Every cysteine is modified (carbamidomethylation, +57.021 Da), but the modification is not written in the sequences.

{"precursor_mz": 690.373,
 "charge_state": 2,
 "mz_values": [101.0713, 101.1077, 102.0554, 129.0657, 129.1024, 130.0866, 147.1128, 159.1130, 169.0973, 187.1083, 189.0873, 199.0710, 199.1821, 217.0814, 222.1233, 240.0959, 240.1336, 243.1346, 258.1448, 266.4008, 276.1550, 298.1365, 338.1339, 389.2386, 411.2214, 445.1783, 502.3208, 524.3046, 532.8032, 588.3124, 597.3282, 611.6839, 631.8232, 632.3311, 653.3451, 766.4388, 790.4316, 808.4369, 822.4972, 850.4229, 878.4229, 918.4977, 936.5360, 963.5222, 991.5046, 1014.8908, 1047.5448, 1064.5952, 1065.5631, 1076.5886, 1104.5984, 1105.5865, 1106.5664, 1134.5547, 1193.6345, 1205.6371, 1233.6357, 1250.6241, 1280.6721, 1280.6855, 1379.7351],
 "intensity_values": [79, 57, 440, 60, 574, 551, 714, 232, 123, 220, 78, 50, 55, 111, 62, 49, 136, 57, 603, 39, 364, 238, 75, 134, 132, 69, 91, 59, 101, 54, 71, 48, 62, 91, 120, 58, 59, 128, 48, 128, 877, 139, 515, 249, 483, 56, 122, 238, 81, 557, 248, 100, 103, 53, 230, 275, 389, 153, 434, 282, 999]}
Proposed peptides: {"VSEQGLIEILEK with a sodium ion in place of a proton (+21.982 Da) (unlocalised)": "good, 90%"}
Source protein: Programmed cell death protein 5 (Pdcd5, P56812)
Residues: 87-98
Taxon: Mus musculus
Explained peaks: 101.0713 [imm Q] | 101.1077 [imm K] | 102.0554 [imm E] | 129.1024 [y1-H2O] | 130.0866 [y1-NH3] | 147.1128 [y1] | 159.1130 [a2] | 169.0973 [b2-H2O] | 187.1083 [b2] | 189.0873 [internal SE-CO] | 199.0710 [internal SE-H2O] | 217.0814 [internal SE] | 243.1346 [internal LE] | 258.1448 [y2-H2O] | 276.1550 [y2] | 298.1365 [b3-H2O] | 389.2386 [y3] | 502.3208 [y4] | 532.8032 [y9++] | 588.3124 [y10-H2O++] | 597.3282 [y10++] | 632.3311 [y11-NH3++] | 653.3451 [y5] | 766.4388 [y6] | 850.4229 [a8] | 878.4229 [b8] | 936.5360 [y8] | 991.5046 [b9] | 1064.5952 [y9] | 1076.5886 [a10] | 1104.5984 [b10] | 1193.6345 [y10] | 1205.6371 [a11] | 1233.6357 [b11] | 1280.6721 [y11] | 1379.7351 [prec]

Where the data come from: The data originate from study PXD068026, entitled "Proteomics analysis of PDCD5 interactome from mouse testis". Taxonomy: Mus musculus. Conditions of this sample: material: testis; genotype: wild type; extract: PDCD5 immunoprecipitate. Protein cleavage by trypsin. Mass spectrometer: Q Exactive Plus. Peaks come from MaxQuant's processed lists, in which most multiply charged fragments are given as 1+.